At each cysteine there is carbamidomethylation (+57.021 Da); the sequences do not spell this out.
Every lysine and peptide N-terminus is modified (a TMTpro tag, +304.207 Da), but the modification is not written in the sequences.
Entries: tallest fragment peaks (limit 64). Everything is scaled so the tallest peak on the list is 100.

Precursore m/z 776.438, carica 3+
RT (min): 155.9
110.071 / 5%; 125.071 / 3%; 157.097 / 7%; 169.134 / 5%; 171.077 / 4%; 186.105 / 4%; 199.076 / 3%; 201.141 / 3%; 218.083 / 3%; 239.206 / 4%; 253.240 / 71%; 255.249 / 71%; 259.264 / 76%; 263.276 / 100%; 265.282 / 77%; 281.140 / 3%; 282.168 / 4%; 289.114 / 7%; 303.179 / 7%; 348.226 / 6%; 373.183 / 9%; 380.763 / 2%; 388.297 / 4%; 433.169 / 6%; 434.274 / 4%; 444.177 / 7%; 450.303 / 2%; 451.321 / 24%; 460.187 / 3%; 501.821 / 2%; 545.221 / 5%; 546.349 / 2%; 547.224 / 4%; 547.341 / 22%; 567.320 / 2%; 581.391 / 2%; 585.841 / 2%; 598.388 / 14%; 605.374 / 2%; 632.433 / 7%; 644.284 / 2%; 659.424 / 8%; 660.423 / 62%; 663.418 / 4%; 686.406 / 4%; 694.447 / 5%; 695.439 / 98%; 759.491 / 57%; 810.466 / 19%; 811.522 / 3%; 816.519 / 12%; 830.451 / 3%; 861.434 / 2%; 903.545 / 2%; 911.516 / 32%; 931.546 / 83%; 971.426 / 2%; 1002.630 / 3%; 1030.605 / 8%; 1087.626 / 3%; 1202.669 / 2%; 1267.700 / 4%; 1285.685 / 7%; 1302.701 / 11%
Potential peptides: {"EILVGDVGDTITDPFK": "high"}
Molecular formula: C93[13C]14H173N19[15N]4O33
Matched intensity: 45%
Bond coverage: 13 of 15
Organism: Cricetulus griseus
Observed mass: 2326.292 Da
Assigned peaks: y3+ 695.439 | b6+ 931.546 | b3+ 660.423 | b4+ 759.491 | y5+ 911.516 | y1+ 451.321 | b2+ 547.341 | y4+ 810.466 | y2+ 598.388 | b5+ 816.519 | b7+ 1030.605 | internal-VG 157.097 | b10-H2O+ 1285.685 | a3+ 632.433 | y3++ 348.226 | b8+ 1087.626 | a6+ 903.545 | b9+ 1202.669

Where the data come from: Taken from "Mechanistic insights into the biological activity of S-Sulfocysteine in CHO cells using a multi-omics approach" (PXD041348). Biological source: Cricetulus griseus. Sample conditions: run type: fraction series; strain: CHO-K1 GS; material: cells; extract: tryptic peptides, high pH reversed-phase fraction; fraction: fraction 2. The proteins underwent trypsin digestion. Instrument used: timsTOF Pro.